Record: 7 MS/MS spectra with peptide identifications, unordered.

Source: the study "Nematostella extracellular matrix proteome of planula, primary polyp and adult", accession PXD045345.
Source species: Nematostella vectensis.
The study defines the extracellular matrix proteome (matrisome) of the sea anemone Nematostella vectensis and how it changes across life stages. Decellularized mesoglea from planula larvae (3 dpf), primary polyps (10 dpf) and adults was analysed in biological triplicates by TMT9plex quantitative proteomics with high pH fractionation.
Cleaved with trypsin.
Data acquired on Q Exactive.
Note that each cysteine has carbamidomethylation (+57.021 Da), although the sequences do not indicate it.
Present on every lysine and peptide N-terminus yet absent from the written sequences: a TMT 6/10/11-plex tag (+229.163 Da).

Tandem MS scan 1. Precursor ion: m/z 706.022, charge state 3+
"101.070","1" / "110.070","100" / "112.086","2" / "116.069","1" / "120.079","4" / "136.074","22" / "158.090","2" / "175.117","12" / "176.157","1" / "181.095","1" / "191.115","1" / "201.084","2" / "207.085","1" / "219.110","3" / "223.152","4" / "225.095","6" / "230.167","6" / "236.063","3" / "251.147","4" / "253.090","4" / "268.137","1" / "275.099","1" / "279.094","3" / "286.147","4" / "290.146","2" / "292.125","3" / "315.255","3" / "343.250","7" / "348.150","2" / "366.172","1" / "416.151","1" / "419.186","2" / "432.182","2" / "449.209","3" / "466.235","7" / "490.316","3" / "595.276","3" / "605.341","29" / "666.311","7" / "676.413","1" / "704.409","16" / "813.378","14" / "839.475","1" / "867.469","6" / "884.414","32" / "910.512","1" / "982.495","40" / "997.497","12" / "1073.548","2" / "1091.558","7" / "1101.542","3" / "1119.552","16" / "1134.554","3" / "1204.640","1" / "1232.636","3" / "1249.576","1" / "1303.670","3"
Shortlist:
- LFDVYDHLAFAEYQR - 99%
Molecular formula: C97[13C]4H143N22[15N]O27; Cleavages seen: 13 of 14; Taxon: Nematostella vectensis
Identified fragments:
- Q immonium, 101.070
- H immonium, 110.070
- R-NH3 immonium, 112.086
- F immonium, 120.079
- Y immonium, 136.074
- y_1-NH3, 158.090
- y_1, 175.117
- AF-CO internal, 191.115
- AE internal, 201.084
- AF internal, 219.110
- HL-CO internal, 223.152
- DH-CO internal, 225.095
- intact tag, 230.167
- HL internal, 251.147
- DH internal, 253.090
- YD internal, 279.094
- y_2-NH3, 286.147
- AFA internal, 290.146
- YQ internal, 292.125
- a_1, 315.255
- b_1, 343.250
- FAE internal, 348.150
- DHL internal, 366.172
- YDH internal, 416.151
- AFAE internal, 419.186
- y_3-NH3, 449.209
- y_3, 466.235
- b_2, 490.316
- y_4, 595.276
- b_3, 605.341
- y_5, 666.311
- a_4, 676.413
- b_4, 704.409
- y_6, 813.378
- a_5, 839.475
- b_5, 867.469
- y_7, 884.414
- b_6, 982.495
- y_8, 997.497
- a_7, 1091.558
- b_7-H2O, 1101.542
- b_7, 1119.552
- y_9, 1134.554
- a_8, 1204.640
- b_8, 1232.636
- y_10, 1249.576
- b_9, 1303.670

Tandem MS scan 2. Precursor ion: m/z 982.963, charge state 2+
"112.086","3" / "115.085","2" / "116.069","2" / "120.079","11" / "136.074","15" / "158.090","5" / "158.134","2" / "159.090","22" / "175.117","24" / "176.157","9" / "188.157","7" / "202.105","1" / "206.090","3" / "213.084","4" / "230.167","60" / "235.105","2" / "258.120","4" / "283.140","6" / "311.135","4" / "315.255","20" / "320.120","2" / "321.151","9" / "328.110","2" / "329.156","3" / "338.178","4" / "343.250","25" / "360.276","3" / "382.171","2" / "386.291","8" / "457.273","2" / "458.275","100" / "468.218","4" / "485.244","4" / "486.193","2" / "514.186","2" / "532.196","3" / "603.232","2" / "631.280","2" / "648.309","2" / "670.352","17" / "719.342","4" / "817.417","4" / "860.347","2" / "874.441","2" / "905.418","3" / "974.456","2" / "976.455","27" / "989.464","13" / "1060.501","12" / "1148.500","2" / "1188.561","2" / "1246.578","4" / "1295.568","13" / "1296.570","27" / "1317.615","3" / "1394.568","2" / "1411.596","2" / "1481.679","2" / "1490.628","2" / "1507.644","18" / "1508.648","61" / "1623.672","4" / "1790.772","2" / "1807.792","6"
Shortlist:
- LDPDFGDAWAYFYR - 99%
Molecular formula: C92[13C]4H126N19[15N]O25; Cleavages seen: 12 of 13; Taxon: Nematostella vectensis
Identified fragments:
- R-NH3 immonium, 112.086
- F immonium, 120.079
- Y immonium, 136.074
- y_1-NH3, 158.090
- W immonium, 159.090
- y_1, 175.117
- DP internal, 213.084
- intact tag, 230.167
- AY internal, 235.105
- AW internal, 258.120
- YF-CO internal, 283.140
- YF internal, 311.135
- a_1, 315.255
- DFG internal, 320.120
- y_2-NH3, 321.151
- DPD internal, 328.110
- AWA internal, 329.156
- y_2, 338.178
- b_1, 343.250
- AYF internal, 382.171
- b_2, 458.275
- y_3-NH3, 468.218
- y_3, 485.244
- PDFGD internal, 532.196
- PDFGDA internal, 603.232
- y_4-NH3, 631.280
- y_4, 648.309
- b_4, 670.352
- y_5, 719.342
- b_5, 817.417
- b_6, 874.441
- y_6, 905.418
- prec-NH3²⁺, 974.456
- y_7, 976.455
- b_7, 989.464
- b_8, 1060.501
- y_9, 1148.500
- b_9, 1246.578
- y_10, 1295.568
- b_10, 1317.615
- y_12-NH3, 1490.628
- y_12, 1507.644

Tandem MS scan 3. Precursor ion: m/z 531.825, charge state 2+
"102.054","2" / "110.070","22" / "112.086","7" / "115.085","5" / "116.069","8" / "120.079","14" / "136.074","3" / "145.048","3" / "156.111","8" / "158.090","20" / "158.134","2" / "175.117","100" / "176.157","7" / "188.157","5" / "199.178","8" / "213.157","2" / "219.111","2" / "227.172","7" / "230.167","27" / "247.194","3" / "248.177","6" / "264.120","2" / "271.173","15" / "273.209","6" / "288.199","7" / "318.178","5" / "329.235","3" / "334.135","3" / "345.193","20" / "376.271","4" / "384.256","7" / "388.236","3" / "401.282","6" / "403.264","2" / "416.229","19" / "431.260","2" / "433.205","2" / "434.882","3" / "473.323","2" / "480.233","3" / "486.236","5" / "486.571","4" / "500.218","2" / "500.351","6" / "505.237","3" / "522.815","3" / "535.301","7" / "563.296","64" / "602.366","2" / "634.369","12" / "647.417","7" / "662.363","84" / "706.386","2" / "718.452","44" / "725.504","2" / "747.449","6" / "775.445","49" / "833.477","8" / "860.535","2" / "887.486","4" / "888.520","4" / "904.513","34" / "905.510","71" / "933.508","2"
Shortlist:
- DAFVLLR - 99%
Molecular formula: C47[13C]4H84N11[15N]O12; Cleavages seen: 6 of 6; Taxon: Nematostella vectensis
Identified fragments:
- R-NH3 immonium, 112.086
- F immonium, 120.079
- y_1-NH3, 158.090
- y_1, 175.117
- LL-CO internal, 199.178
- VL internal, 213.157
- AF internal, 219.111
- LL internal, 227.172
- intact tag, 230.167
- y_2-NH3, 271.173
- y_2, 288.199
- AFV internal, 318.178
- b_1, 345.193
- y_3-NH3, 384.256
- a_2, 388.236
- y_3, 401.282
- b_2, 416.229
- AFVL internal, 431.260
- y_4, 500.351
- prec-H2O²⁺, 522.815
- a_3, 535.301
- b_3, 563.296
- a_4, 634.369
- y_5, 647.417
- b_4, 662.363
- y_6, 718.452
- a_5, 747.449
- b_5, 775.445
- a_6, 860.535
- b_6, 888.520

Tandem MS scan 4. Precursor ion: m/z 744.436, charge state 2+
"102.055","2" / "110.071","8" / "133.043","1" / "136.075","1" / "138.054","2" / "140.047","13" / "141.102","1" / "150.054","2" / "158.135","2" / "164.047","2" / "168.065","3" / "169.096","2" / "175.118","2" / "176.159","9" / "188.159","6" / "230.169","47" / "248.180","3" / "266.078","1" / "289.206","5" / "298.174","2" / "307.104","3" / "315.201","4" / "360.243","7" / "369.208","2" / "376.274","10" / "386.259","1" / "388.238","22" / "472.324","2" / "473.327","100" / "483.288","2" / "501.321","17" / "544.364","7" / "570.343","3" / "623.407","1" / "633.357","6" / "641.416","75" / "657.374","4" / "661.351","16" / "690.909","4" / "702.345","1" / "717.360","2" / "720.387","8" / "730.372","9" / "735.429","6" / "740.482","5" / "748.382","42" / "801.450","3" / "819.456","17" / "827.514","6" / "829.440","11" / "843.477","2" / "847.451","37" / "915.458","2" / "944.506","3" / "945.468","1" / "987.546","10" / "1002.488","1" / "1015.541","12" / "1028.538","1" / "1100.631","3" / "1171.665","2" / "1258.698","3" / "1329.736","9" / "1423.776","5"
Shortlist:
- SALCSVPAPK - 99%
Molecular formula: C60[13C]8H116N14[15N]2O18S; Cleavages seen: 9 of 9; Taxon: Nematostella vectensis
Identified fragments:
- C(cam) immonium, 133.043
- PA-CO internal, 141.102
- PA internal, 169.096
- intact tag, 230.169
- a_1, 289.206
- a_2, 360.243
- y_1, 376.274
- b_2, 388.238
- y_2, 473.327
- b_3, 501.321
- y_3, 544.364
- y_4-H2O, 623.407
- a_4, 633.357
- y_4, 641.416
- b_4, 661.351
- a_5, 720.387
- b_5-H2O, 730.372
- prec-H2O²⁺, 735.429
- y_5, 740.482
- b_5, 748.382
- a_6, 819.456
- y_6, 827.514
- b_6-H2O, 829.440
- b_6, 847.451
- b_7, 944.506
- y_7, 987.546
- b_8, 1015.541
- y_8, 1100.631
- y_9, 1171.665

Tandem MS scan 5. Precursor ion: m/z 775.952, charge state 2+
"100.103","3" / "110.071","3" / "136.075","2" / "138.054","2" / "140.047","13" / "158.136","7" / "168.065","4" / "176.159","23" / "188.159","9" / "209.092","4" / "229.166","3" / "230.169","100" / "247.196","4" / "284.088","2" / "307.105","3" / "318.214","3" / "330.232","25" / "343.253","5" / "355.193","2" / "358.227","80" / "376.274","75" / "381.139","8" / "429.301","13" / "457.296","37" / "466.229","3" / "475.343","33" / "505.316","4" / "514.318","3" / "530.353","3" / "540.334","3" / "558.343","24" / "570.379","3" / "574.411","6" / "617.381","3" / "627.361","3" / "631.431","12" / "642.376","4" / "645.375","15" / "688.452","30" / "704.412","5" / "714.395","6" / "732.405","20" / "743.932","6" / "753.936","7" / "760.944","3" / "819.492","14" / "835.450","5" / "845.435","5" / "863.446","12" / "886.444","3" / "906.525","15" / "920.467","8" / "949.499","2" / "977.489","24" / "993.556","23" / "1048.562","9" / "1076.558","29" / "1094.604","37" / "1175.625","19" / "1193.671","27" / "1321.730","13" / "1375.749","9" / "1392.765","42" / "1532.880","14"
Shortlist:
- QVTSSMGGVVK - 99%
Molecular formula: C61[13C]8H121N15[15N]2O20S; Cleavages seen: 10 of 10; Taxon: Nematostella vectensis
Identified fragments:
- intact tag, 230.169
- a_1, 330.232
- b_1, 358.227
- y_1, 376.274
- a_2, 429.301
- b_2, 457.296
- y_2, 475.343
- a_3, 530.353
- b_3-H2O, 540.334
- b_3, 558.343
- y_3, 574.411
- a_4, 617.381
- b_4-H2O, 627.361
- y_4, 631.431
- b_4, 645.375
- y_5, 688.452
- a_5, 704.412
- b_5-H2O, 714.395
- b_5, 732.405
- y_6, 819.492
- a_6, 835.450
- b_6-H2O, 845.435
- b_6, 863.446
- y_7, 906.525
- b_7, 920.467
- a_8, 949.499
- b_8, 977.489
- y_8, 993.556
- a_9, 1048.562
- b_9, 1076.558
- y_9, 1094.604
- b_10, 1175.625
- y_10, 1193.671

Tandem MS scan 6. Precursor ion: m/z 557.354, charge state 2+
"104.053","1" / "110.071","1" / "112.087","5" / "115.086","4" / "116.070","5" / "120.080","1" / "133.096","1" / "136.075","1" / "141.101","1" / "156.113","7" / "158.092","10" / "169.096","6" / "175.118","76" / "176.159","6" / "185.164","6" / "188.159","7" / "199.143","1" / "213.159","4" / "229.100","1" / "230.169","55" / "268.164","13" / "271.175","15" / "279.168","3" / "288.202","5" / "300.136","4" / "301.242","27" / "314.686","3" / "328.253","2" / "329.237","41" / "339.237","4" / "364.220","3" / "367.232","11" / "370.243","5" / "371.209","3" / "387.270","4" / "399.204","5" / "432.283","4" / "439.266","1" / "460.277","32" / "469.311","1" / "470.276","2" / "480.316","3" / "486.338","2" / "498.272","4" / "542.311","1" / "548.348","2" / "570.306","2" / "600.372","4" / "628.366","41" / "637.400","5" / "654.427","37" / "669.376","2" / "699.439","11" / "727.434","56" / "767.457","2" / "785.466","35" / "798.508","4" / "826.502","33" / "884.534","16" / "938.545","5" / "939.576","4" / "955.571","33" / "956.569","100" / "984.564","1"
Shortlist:
- VMPAVVIR - 99%
Molecular formula: C48[13C]4H93N12[15N]O11S; Cleavages seen: 6 of 7; Taxon: Nematostella vectensis
Identified fragments:
- M immonium, 104.053
- R-NH3 immonium, 112.087
- PA-CO internal, 141.101
- y_1-NH3, 158.092
- PA internal, 169.096
- y_1, 175.118
- VI-CO internal, 185.164
- VV internal, 199.143
- VI internal, 213.159
- MP internal, 229.100
- intact tag, 230.169
- PAV internal, 268.164
- y_2-NH3, 271.175
- y_2, 288.202
- MPA internal, 300.136
- a_1, 301.242
- b_1, 329.237
- PAVV internal, 367.232
- y_3-NH3, 370.243
- y_3, 387.270
- MPAV internal, 399.204
- a_2, 432.283
- b_2, 460.277
- y_4-NH3, 469.311
- PAVVI internal, 480.316
- y_4, 486.338
- prec-H2O²⁺, 548.348
- a_4, 600.372
- b_4, 628.366
- y_6-NH3, 637.400
- y_6, 654.427
- a_5, 699.439
- b_5, 727.434
- y_7, 785.466
- a_6, 798.508
- b_6, 826.502

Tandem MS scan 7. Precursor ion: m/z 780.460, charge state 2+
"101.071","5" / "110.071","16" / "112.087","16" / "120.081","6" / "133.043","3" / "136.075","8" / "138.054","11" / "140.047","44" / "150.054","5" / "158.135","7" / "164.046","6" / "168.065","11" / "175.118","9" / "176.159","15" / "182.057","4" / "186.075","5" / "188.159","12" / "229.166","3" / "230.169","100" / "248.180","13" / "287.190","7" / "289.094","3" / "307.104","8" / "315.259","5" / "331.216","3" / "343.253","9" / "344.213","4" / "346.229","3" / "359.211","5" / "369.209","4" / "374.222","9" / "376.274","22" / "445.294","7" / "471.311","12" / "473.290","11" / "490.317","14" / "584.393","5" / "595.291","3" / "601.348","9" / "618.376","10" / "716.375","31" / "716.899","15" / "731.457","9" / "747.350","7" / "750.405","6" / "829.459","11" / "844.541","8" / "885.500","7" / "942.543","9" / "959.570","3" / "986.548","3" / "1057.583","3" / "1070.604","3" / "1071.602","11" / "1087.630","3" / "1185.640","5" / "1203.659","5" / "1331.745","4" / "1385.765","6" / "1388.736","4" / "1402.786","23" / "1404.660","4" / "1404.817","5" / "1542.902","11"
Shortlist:
- GSVQDILQNK - 99%
Molecular formula: C62[13C]8H120N16[15N]2O21; Cleavages seen: 9 of 9; Taxon: Nematostella vectensis
Identified fragments:
- Q immonium, 101.071
- intact tag, 230.169
- b_1, 287.190
- a_2, 346.229
- b_2, 374.222
- y_1, 376.274
- a_3, 445.294
- b_3, 473.290
- y_2, 490.317
- b_4, 601.348
- y_3, 618.376
- b_5, 716.375
- y_4, 731.457
- b_6, 829.459
- y_5, 844.541
- b_7, 942.543
- y_6, 959.570
- b_8, 1070.604
- y_7, 1087.630